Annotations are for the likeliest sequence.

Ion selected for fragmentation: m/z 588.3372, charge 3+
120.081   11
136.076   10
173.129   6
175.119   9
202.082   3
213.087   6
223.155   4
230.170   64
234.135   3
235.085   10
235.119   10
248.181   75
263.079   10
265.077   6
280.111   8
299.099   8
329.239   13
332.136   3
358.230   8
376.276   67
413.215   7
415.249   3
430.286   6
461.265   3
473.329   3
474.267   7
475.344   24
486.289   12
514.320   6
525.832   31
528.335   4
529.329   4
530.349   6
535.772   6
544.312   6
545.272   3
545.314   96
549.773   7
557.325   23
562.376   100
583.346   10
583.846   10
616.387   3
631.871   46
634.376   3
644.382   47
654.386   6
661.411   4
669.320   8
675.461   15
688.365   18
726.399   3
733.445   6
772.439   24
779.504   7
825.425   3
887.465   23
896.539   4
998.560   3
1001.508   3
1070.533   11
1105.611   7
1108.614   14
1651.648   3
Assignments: 376.28 = y1+ | 475.34 = y2+ | 562.38 = y3+ | 675.46 = y4+ | 329.24 = b1+ | 430.29 = b2+ | 545.31 = b3+ | 644.38 = b4+ | 772.44 = b5+ | 887.47 = b6+ | 1001.51 = b7+ | 1070.53 = b8-H2O+ | 616.39 = a4+ | 202.08 = internal NS | 230.17 = cleaved tag
Proposed sequence: (+229.16)-VTDVQDNSISVK(+229.16) [firm]
PTMs: a TMT 6/10/11-plex tag on the N-terminus and a TMT 6/10/11-plex tag on K12
Elemental formula: C70[13C]8H133N17[15N]2O26
Explained intensity: 51%
Cleavages seen: 11 of 11
Source protein: Fibronectin (FN1, P02751)
Location: 1641-1652
Species: Homo sapiens
Observed mass: 1761.990 Da
Termini: one end was not made by the enzyme

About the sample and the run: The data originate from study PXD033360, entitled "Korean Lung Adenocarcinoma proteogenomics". Material from Homo sapiens was analysed. Sample conditions: material: lung tissue; clinical group: never-smoker lung adenocarcinoma without EGFR or ALK alteration; extract: tryptic peptides, high-pH reversed-phase fraction, global proteome; fraction: 12. Protease used: trypsin. Spectra were acquired by HCD fragmentation; the instrument was Q Exactive.